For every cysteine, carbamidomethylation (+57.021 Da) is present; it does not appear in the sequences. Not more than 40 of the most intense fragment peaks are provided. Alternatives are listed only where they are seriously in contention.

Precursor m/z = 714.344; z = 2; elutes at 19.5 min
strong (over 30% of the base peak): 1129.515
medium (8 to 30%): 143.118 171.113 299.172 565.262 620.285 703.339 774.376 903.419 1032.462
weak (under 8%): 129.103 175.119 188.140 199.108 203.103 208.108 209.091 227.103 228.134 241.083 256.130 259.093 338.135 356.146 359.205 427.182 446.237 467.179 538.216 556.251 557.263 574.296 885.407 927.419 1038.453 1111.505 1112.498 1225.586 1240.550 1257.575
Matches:
1) AVQPEEAEQSRPS	99%
Molecular formula: C58H94N18O24
Monoisotopic mass: 1426.6688 Da
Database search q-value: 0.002
Protein's organism: Fervidobacterium pennivorans
Cleavage: one end was not made by the enzyme
Stretches of unproven order: A1-V2, P12-S13
Ion assignments: 1129.515 = y10 | 143.118 = a2 | 620.285 = y11-H2O(2+) | 171.113 = b2 | 565.262 = y10(2+) | 774.376 = y7 | 903.419 = y8 | 299.172 = b3 | 1032.462 = y9 | 703.339 = y6 | 574.296 = y5 | 203.103 = y2 | 1240.550 = y11-NH3 | 227.103 = PE internal | 446.237 = y4 | 356.146 = PEE internal | 199.108 = PE-CO internal | 1257.575 = y11 | 259.093 = EE internal | 228.134 = VQ internal | 338.135 = PEE-H2O internal | 1112.498 = y10-NH3 | 209.091 = PE-H2O internal | 556.251 = y10-H2O(2+) | 359.205 = y3 | 1111.505 = y10-H2O | 885.407 = y8-H2O | 241.083 = EE-H2O internal | 427.182 = PEEA internal | 1225.586 = b11

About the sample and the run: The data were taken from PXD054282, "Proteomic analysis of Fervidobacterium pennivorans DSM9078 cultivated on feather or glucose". The sample analysed here came from Fervidobacterium pennivorans DSM 9078. Recorded for this sample: strain: DSM 9078; genome: CP003260. For digestion, trypsin was used. The instrument used was Orbitrap Exploris 480.